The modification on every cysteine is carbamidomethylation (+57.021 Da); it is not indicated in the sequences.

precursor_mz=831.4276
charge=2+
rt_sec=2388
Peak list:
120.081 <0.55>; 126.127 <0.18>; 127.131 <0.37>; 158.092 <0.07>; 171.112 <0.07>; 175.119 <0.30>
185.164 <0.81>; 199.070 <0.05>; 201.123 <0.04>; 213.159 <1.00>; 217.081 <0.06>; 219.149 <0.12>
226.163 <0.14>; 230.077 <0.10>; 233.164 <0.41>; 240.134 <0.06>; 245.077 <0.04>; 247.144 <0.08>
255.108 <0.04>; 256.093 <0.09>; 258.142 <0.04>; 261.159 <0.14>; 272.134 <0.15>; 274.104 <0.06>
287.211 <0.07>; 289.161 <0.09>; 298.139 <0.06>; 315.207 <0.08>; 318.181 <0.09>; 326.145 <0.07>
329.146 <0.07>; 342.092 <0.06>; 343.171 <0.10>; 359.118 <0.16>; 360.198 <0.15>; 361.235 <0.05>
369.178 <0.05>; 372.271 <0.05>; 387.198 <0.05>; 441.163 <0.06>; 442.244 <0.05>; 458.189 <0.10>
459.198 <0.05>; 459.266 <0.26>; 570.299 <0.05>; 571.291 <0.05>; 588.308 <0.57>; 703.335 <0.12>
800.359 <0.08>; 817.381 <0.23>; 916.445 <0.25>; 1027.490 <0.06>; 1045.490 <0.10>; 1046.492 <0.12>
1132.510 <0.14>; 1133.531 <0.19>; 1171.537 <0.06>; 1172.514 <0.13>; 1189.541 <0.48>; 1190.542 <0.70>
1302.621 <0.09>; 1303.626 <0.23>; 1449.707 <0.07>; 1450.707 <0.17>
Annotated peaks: 175.119 -> y1 +R | 289.161 -> y2 +N | 360.198 -> y3 +A | 459.266 -> y4 +V | 588.308 -> y5 +E | 703.335 -> y6 +D | 817.381 -> y7 +N | 916.445 -> y8 +V | 1045.490 -> y9 +E | 1132.510 -> y10 +S | 1189.541 -> y11 +G | 1302.621 -> y12 +L | 213.159 -> b2 +IV | 158.092 -> y1-NH3 | 272.134 -> y2-NH3 | 343.171 -> y3-NH3 | 442.244 -> y4-NH3 | 570.299 -> y5-H2O | 800.359 -> y7-NH3 | 1171.537 -> y11-H2O | 1172.514 -> y11-NH3 | 185.164 -> a2 | 171.112 -> internal-LG | 199.070 -> internal-SE-H2O | 217.081 -> internal-SE | 219.149 -> internal-VF-CO | 230.077 -> internal-ND | 233.164 -> internal-FL-CO | 240.134 -> internal-LGS-H2O | 245.077 -> internal-DE | 247.144 -> internal-VF | 256.093 -> internal-GSE-H2O | 258.142 -> internal-LGS | 261.159 -> internal-FL | 274.104 -> internal-GSE | 318.181 -> internal-FLG | 329.146 -> internal-VND | 359.118 -> internal-NDE | 458.189 -> internal-EVND | 120.081 -> imm F | 1046.492 -> y9 isotope | 1190.542 -> y11 isotope
Peptide: IVFLGSEVNDEVANR
Certainty: high, 99%
Modified residues: none
Monoisotopic mass: 1660.8420 Da
Precursor error: -0.8 ppm
Bonds covered: 13 of 14
Neutral mass: 1660.841 Da

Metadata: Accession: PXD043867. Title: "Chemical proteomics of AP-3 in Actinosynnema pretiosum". Sample from Actinosynnema pretiosum. Sample conditions: strain: ATCC 31280; material: mycelium cell lysate; genotype: wild type; extract: photoaffinity probe pull-down, streptavidin enrichment; tmt mix: dead-YNE control probe (126) and QG-YNE AP-3 probe (127). Enzymatic digestion was performed using trypsin. Fragmentation was carried out by HCD, with Orbitrap Fusion Lumos as the instrument.